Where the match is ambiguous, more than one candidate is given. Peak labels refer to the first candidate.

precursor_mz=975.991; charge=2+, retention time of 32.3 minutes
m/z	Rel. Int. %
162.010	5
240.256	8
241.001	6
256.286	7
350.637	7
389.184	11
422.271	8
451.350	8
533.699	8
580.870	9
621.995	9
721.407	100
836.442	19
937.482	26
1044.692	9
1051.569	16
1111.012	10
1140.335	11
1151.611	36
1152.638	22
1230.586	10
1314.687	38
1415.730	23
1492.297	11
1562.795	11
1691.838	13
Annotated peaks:
- 721.407: y7
- 836.442: y8
- 937.482: y9
- 1151.611: y11
- 1314.687: y12
- 1415.730: y13
- 1562.795: y14
- 1691.838: y15
- 389.184: b3
- 1230.586: b10
Putative peptide: MKEFTYTITDPAGIHAR - high
Molecular formula: C87H135N23O26S
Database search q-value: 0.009
From protein: Phosphocarrier, HPr family (HMP0721_0030, E6MDE8)
Location: 1-17
Protein's organism: Pseudoramibacter alactolyticus
Observed mass: 1949.967 Da
Residues the ladder does not order: M1-K2, T7-I8, P11-R17

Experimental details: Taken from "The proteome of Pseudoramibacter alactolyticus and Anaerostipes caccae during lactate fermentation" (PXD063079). Species listed for the study: Anaerostipes caccae and Pseudoramibacter alactolyticus. Sample details: material: cells; time: mid-exponential phase. Digestion protease: trypsin. Measured on Q Exactive (HCD).